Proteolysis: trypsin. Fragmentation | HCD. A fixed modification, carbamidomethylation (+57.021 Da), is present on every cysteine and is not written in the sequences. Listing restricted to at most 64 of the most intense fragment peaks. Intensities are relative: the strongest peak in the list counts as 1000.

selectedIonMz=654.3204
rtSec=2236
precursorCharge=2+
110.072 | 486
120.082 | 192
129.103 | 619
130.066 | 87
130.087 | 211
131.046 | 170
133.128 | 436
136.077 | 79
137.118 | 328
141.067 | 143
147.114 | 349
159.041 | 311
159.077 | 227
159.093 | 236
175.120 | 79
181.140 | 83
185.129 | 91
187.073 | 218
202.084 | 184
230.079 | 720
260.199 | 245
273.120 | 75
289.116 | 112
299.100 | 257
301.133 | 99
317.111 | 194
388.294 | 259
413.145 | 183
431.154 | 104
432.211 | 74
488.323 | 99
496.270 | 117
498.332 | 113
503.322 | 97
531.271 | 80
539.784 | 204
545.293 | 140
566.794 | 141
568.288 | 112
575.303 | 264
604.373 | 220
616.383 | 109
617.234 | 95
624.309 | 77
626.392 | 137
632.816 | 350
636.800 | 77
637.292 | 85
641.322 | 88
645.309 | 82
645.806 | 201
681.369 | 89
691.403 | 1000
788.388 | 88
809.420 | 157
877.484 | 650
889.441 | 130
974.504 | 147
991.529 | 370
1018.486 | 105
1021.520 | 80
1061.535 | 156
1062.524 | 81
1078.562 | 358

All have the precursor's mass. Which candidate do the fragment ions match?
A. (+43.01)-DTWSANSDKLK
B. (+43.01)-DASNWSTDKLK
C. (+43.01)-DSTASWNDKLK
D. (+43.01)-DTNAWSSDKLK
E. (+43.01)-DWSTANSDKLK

Answer: B ((+43.01)-DASNWSTDKLK).

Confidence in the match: confident, 99%
Peak identities: y1 = 147.11 | y2 = 260.20 | y3 = 388.29 | y4 = 503.32 | y5 = 604.37 | y6 = 691.40 | y7 = 877.48 | y8 = 991.53 | y8(2+) = 496.27 | y9 = 1078.56 | y9(2+) = 539.78 | y10(2+) = 575.30 | b1 = 159.04 | b2 = 230.08 | b3 = 317.11 | b4 = 431.15 | b5 = 617.23 | y1-H2O = 129.10 | y1-NH3 = 130.09 | y8-NH3 = 974.50 | y9-NH3 = 1061.54 | y9-NH3(2+) = 531.27 | y10-NH3(2+) = 566.79 | b3-H2O = 299.10 | b4-H2O = 413.15 | a1 = 131.05 | a2 = 202.08 | a3 = 289.12 | precursor-H2O(2+) = 645.31 | precursor-NH3(2+) = 645.81 | internal AS-H2O = 141.07 | internal AS = 159.08 | internal ASN = 273.12 | internal NW = 301.13 | internal STDK = 432.21 | imm(W) = 159.09